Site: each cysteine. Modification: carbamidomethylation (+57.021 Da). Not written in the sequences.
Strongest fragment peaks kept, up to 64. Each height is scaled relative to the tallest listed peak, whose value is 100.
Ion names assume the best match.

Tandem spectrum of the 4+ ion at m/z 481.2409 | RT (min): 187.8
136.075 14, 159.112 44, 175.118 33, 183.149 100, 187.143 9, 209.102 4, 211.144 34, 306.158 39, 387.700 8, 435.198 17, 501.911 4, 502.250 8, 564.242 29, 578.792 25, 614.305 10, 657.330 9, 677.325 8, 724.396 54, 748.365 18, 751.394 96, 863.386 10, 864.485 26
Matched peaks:
y1 +R 175.118
y2 +M 306.158
y3 +E 435.198
y4 +E 564.242
y5 +L 677.325
y6 +A 748.365
y7 +D 863.386
y11^2 657.330
y3-H2O^2 209.102
b11-H2O^2 578.792
b12-H2O^2 614.305
First choice: EGTLAHTLVHDALEEMR
Conf.: high
Alternatives: none close
Formula: C81H132N24O28S
Calculated monoisotopic mass: 1920.9364 Da
Mass error: -1.0 ppm
Bonds covered: 8 of 16
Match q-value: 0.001

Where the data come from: Organism(s): Pseudomonas putida KT2440. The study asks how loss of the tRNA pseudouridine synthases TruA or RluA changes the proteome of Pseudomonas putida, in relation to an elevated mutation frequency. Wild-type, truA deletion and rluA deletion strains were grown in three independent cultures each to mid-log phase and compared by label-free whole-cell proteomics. The sample: strain: PaW85 (KT2440 isogenic); material: whole cells; genotype: rluA deletion; medium: M9 glucose + casamino acids; time: mid-log phase. Protease for the digest: trypsin. These spectra were measured on LTQ Orbitrap XL.